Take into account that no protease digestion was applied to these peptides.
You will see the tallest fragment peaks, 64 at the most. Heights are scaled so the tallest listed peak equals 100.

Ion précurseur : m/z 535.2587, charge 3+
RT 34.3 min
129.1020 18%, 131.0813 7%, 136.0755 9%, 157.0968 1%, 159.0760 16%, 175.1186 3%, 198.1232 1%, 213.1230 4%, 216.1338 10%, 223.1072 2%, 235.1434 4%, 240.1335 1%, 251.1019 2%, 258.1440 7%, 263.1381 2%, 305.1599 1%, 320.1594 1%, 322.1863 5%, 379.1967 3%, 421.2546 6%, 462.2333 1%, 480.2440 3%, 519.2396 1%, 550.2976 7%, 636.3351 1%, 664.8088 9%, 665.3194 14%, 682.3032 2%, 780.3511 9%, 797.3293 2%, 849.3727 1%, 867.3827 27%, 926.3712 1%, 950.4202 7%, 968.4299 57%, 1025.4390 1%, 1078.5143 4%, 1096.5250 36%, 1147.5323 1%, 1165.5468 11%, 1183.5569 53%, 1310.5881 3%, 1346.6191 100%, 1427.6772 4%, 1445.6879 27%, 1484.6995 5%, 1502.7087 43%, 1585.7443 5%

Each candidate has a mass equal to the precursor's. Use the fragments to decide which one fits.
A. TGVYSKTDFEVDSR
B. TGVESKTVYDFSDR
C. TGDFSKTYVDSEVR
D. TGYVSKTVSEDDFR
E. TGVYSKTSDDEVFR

E. Match counts for b and y ions: 11 for A, 6 for B, 4 for C, 10 for D and 16 for E.

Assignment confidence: 0.99
Assigned peaks: 1346.6191 [y11], 968.4299 [y8], 1183.5569 [y10], 1502.7087 [y13], 1096.5250 [y9], 1445.6879 [y12], 867.3827 [y7], 129.1020 [int(GV-28)], 159.0760 [b2], 665.3194 [y5], 1165.5468 [y10-18], 216.1338 [int(SK)], 664.8088 [y11-18(2+)], 136.0755 [imm(Y)], 780.3511 [y6], 550.2976 [y4], 950.4202 [y8-18], 258.1440 [b3], 131.0813 [a2], 421.2546 [y3], 1484.6995 [y13-18], 322.1863 [y2], 1427.6772 [y12-18], 235.1434 [int(VY-28)], 1078.5143 [y9-18], 480.2440 [int(YSKT)], 379.1967 [int(YSK)], 175.1186 [y1], 223.1072 [int(YS-28)], 251.1019 [int(YS)], 263.1381 [int(VY)], 320.1594 [int(GVY)], 198.1232 [int(SK-18)], 240.1335 [b3-18], 305.1599 [y2-17], 157.0968 [int(GV)], 636.3351 [b6], 849.3727 [y7-18]